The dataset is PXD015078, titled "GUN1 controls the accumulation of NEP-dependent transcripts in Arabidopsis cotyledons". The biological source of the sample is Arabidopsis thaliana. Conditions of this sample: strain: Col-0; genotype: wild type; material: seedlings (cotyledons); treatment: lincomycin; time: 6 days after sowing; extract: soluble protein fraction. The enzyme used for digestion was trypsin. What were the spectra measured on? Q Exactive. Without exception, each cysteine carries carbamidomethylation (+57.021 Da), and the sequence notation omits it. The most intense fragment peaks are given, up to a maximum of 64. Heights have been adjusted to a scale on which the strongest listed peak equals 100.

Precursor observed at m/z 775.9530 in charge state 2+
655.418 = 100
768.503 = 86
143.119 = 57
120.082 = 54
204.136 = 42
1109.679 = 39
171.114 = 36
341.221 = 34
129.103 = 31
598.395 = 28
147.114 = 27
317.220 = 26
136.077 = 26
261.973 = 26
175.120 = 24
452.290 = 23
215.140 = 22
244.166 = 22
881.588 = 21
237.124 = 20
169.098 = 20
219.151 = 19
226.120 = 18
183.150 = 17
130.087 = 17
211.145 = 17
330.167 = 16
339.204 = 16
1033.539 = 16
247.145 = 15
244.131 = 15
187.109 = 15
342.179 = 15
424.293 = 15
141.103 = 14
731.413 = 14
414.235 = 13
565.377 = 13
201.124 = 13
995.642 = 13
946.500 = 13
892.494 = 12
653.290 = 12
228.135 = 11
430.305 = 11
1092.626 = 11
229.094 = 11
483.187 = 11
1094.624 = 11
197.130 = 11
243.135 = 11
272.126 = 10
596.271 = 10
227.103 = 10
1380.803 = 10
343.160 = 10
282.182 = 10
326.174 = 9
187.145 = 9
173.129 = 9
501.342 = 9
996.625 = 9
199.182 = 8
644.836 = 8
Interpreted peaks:
y7: 655.418
y8: 768.503
a2: 143.119
y2: 204.136
y11: 1109.679
b2: 171.114
NII internal: 341.221
y1-H2O: 129.103
y6: 598.395
y1: 147.114
y3: 317.220
PALIG internal: 452.290
y9: 881.588
PA internal: 169.098
GPA internal: 226.120
y1-NH3: 130.087
IGPA internal: 339.204
b11-NH3: 1033.539
y2-NH3: 187.109
NNI internal: 342.179
PA-CO internal: 141.103
y10: 995.642
b7-NH3: 653.290
b3: 228.135
y4: 430.305
NN internal: 229.094
VGN(deam) internal: 272.126
y14: 1380.803
b4: 343.160
PAL internal: 282.182
y5: 501.342
Suggested sequence: AVGN(deam)VNNIIGPALIGK - good
Mods: deamidation on N4
Calculated monoisotopic mass: 1549.8828 Da
Explained intensity: 60%
Backbone bonds with an ion: 14 of 15
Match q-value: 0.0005